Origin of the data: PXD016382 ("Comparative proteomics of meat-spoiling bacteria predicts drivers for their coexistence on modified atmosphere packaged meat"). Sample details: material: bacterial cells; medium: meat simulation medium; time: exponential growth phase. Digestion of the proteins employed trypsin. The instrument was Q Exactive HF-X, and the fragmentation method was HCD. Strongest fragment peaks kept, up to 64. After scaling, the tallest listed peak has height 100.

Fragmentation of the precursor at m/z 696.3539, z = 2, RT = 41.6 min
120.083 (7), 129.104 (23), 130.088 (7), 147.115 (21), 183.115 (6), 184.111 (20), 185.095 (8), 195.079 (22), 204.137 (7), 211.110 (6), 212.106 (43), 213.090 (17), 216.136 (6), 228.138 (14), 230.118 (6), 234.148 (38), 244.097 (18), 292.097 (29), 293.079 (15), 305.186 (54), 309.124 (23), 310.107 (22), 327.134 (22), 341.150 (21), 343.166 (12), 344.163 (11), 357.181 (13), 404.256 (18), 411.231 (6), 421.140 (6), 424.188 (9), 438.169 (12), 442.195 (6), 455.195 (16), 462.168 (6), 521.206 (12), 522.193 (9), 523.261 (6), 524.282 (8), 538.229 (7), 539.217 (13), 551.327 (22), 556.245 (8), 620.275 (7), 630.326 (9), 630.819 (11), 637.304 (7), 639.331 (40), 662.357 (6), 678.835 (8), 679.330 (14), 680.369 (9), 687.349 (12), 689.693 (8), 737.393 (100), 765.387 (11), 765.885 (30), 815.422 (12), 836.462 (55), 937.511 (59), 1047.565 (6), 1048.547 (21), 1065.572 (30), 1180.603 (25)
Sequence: NPDQTVGEFVASK, probability 99%
Modifications: none
Elemental formula: C60H94N16O22
Calculated mass: 1390.6729 Da
Cleavages seen: 12 of 12
Protein match: Elongation factor Ts (tsf, A0AAW8RBL8)
Residues: 248-260
Organism: Carnobacterium divergens
Precursor neutral mass: 1390.693 Da
Order taken from the database: none
Marked peaks:
ion	m/z
immonium F	120.083
y1-H2O	129.104
y1-NH3	130.088
y1	147.115
a2	184.111
PD-CO internal	185.095
b2-NH3	195.079
b2	212.106
PD internal	213.090
y2-H2O	216.136
QT internal	230.118
y2	234.148
DQ internal	244.097
y3	305.186
b3-H2O	309.124
b3-NH3	310.107
b3	327.134
PDQ internal	341.150
y4	404.256
b4-NH3	438.169
b4	455.195
y10-H2O^2	524.282
b5-H2O	538.229
b5-NH3	539.217
y5	551.327
b5	556.245
y12-H2O^2	630.326
y12-NH3^2	630.819
b6-H2O	637.304
y12^2	639.331
y6-H2O	662.357
y6	680.369
precursor-H2O^2	687.349
y7	737.393
y8	836.462
y9	937.511
y10-H2O	1047.565
y10-NH3	1048.547
y10	1065.572
y11	1180.603